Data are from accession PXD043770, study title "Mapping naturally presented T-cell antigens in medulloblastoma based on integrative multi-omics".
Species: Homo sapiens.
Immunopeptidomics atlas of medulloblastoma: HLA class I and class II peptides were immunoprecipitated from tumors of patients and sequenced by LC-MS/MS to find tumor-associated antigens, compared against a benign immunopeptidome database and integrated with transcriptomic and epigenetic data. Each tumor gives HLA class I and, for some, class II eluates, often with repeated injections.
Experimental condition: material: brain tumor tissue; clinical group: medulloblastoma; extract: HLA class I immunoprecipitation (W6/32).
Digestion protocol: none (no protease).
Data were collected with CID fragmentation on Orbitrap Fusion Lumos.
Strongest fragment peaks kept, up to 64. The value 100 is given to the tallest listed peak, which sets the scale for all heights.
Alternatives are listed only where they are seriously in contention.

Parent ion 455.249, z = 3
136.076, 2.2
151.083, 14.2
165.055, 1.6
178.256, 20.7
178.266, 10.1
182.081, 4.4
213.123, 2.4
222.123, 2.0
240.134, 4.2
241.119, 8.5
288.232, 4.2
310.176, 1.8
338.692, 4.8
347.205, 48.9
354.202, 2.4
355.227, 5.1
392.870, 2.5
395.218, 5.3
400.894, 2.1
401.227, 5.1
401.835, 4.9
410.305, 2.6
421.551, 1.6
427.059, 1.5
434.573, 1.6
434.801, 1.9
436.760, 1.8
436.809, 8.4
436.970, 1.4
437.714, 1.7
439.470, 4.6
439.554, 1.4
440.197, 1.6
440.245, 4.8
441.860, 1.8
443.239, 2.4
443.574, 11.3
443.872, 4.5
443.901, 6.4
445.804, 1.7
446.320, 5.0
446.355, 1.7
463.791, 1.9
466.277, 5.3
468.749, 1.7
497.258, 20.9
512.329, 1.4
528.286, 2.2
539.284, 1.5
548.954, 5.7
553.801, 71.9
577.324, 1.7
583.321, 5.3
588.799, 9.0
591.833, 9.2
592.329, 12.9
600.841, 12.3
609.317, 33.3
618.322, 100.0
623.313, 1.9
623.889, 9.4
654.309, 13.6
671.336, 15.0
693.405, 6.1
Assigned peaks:
| m/z | ion |
|---|---|
| 136.08 | Y immonium |
| 182.08 | y1 |
| 240.13 | b2-H2O |
| 241.12 | b2-NH3 |
| 310.18 | y2 |
| 338.69 | y5-NH3++ |
| 347.21 | y5++ |
| 354.20 | b3-NH3 |
| 466.28 | y3 |
| 468.75 | y8++ |
| 497.26 | y9++ |
| 512.33 | NIRK internal |
| 539.28 | b6-NH3 |
| 553.80 | y10++ |
| 583.32 | b11-NH3++ |
| 591.83 | b11++ |
| 609.32 | y11-H2O++ |
| 618.32 | y11++ |
| 654.31 | b7-NH3 |
| 671.34 | b7 |
| 693.41 | y5 |
Call: KELGGADNIRKY
Reliability: 99%
Also possible: none close
Mods: none
Matched intensity: 64%
Backbone bonds with an ion: 8 of 11
From protein: ADP-ribosylation factor-like protein 15 (ARL15, Q9NXU5)
Protein positions: 81-92
Species: Homo sapiens
Observed mass: 1362.725 Da
Residues the ladder does not order: G5-D7, N8-I9